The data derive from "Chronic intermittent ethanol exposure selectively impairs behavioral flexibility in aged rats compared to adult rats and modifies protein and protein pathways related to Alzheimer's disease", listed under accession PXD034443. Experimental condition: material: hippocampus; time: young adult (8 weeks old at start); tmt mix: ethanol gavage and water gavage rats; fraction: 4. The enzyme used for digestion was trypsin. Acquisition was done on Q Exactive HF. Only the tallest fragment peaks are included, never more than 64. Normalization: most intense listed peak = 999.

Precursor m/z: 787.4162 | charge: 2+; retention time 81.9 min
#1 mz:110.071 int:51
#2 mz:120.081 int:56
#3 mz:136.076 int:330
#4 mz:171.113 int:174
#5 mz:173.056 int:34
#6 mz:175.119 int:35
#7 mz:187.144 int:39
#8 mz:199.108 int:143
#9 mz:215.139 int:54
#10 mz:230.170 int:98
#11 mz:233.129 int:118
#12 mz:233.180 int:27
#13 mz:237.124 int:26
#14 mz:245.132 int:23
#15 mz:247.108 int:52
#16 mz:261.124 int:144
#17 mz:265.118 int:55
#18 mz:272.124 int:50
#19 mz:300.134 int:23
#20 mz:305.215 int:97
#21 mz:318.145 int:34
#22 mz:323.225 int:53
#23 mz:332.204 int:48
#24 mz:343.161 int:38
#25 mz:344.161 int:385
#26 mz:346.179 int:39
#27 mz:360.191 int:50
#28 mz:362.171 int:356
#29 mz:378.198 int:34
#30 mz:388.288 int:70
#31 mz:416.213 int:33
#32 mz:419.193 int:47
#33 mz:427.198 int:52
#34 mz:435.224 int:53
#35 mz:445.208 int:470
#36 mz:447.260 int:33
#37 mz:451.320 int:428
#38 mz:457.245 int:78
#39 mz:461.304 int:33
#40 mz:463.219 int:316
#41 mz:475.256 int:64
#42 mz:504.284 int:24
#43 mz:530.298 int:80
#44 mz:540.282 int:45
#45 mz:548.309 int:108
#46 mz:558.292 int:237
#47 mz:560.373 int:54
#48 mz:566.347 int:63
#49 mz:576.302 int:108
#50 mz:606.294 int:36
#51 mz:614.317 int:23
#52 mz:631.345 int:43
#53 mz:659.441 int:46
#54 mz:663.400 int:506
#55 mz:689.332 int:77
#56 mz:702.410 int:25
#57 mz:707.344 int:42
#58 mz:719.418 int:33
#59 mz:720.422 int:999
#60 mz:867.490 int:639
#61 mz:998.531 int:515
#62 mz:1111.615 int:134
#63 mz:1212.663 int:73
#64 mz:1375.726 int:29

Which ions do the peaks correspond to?
451.32 (y1 +K(tmtpro)), 566.35 (y2 +D), 663.40 (y3 +P), 720.42 (y4 +G), 867.49 (y5 +F), 998.53 (y6 +M), 1111.62 (y7 +I), 1212.66 (y8 +T), 1375.73 (y9 +Y), 199.11 (b2 +TP), 362.17 (b3 +Y), 463.22 (b4 +T), 576.30 (b5 +I), 707.34 (b6 +M), 702.41 (y4-H2O), 344.16 (b3-H2O), 445.21 (b4-H2O), 558.29 (b5-H2O), 689.33 (b6-H2O), 171.11 (a2), 435.22 (a4), 548.31 (a5), 187.14 (int(TI-CO)), 215.14 (int(TI)), 233.13 (int(PY-CO)), 237.12 (int(YT-CO)), 245.13 (int(IM)), 247.11 (int(YT-H2O)), 261.12 (int(PY)), 265.12 (int(YT)), 346.18 (int(TIM)), 475.26 (int(PYTI)), 606.29 (int(PYTIM)), 120.08 (immonium F), 136.08 (immonium Y), 305.22 (cleaved tag)

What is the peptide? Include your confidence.
TPYTIMFGPDK(tmtpro)
Confidence in the match: near certain, 99%